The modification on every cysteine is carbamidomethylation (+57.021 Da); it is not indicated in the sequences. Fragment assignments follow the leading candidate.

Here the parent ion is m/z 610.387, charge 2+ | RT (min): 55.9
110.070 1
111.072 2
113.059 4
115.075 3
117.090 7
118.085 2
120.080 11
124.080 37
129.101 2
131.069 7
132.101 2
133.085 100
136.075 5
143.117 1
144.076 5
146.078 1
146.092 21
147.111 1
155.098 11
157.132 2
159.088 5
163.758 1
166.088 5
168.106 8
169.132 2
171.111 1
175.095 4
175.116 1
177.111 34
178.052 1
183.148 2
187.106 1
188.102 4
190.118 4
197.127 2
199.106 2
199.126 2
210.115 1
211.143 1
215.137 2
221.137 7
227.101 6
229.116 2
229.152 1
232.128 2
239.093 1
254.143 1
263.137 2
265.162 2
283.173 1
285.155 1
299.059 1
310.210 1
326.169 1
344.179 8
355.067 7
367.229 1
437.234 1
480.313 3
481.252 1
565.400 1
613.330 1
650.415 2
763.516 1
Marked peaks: 118.085 y1; 344.179 y3; 171.111 b2; 480.313 b5; 650.415 b7; 229.116 y2-18; 326.169 y3-18; 143.117 a2
Peptide matches:
- LGLPVLGLIPEV	0.90
Modified residues: none | Calculated mass: 1218.7588 Da | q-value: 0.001 | Observed mass: 1218.759 Da | Stretches of unproven order: L1-G2, L3-V5, L6-G7, P10-E11

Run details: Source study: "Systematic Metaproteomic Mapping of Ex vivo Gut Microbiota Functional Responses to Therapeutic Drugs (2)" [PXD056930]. Conditions of this sample: organism: human gut metagenome; material: feces (ex vivo cultured gut microbiota). Digestion enzyme: trypsin. MS/MS on Orbitrap Exploris 480, fragmentation by HCD.